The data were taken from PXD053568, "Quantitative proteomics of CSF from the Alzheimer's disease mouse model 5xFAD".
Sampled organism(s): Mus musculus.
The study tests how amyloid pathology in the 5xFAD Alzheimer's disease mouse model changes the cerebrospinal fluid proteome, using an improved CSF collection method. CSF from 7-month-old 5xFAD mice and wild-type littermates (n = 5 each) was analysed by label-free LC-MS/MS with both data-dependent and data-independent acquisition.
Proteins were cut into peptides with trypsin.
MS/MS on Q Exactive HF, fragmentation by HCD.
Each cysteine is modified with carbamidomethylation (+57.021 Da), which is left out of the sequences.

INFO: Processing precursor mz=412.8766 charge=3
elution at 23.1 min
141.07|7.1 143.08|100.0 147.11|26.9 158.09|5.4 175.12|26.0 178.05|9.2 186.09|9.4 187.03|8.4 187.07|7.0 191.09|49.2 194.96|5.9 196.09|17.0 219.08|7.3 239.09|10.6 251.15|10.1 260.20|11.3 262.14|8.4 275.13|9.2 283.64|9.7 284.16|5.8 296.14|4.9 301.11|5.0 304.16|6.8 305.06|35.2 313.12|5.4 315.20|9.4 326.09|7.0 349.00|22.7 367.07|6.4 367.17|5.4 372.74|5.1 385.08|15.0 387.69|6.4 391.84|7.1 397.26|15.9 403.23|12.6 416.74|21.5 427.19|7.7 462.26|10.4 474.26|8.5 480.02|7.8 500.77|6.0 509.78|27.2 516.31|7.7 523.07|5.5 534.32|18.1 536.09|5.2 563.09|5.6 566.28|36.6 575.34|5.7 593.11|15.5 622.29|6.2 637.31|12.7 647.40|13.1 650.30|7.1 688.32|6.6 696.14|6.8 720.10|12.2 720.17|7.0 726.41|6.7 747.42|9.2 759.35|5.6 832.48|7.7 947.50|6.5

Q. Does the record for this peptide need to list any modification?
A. Nope.

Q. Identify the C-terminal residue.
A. Lysine (K)

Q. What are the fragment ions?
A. a2 191.09, y9^2 509.78, y1 147.11, y7^2 416.74, y4 534.32, y3 397.26, y5 647.40, y2 260.20, y8^2 474.26, y7 832.48, b2 219.08, y8 947.50, y9-H2O^2 500.77, internal DGQ 301.11

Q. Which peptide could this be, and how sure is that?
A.
- SMADGQLHHIK, 0.99